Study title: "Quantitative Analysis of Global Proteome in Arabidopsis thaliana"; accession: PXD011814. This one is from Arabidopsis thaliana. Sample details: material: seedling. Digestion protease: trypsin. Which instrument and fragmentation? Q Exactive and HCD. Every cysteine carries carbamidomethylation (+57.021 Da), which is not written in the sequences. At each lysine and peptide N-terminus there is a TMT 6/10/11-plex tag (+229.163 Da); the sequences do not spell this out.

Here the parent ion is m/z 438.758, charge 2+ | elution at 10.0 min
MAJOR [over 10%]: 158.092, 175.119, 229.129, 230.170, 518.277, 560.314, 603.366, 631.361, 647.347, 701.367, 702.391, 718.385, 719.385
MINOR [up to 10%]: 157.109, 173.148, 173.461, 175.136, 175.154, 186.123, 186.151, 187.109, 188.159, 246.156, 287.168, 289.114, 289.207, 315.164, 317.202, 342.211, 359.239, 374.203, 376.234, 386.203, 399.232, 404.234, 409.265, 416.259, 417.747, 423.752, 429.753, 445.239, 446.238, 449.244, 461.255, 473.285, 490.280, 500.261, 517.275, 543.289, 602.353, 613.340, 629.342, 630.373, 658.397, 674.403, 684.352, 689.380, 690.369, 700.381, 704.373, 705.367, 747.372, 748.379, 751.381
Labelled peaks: 518.277 b4, 175.119 y1, 631.361 b5, 603.366 a5, 702.391 b6, 230.170 tag ion, 158.092 y1-NH3, 229.129 y2-NH3, 560.314 y6, 317.202 b1, 461.255 b3, 490.280 a4, 429.753 precursor-H2O²⁺, 473.285 y5, 674.403 a6, 246.156 y2, 289.207 a1, 404.234 b2, 416.259 y4, 315.164 internal-SGGI, 157.109 y1-H2O, 342.211 y3-NH3, 543.289 y6-NH3, 399.232 y4-NH3, 359.239 y3
Top candidate: SSGGIAR (very strong)
Molecular formula: C33[13C]4H66N11[15N]O12
Monoisotopic mass: 875.5028 Da
Matched intensity: 64%
Neutral mass: 875.501 Da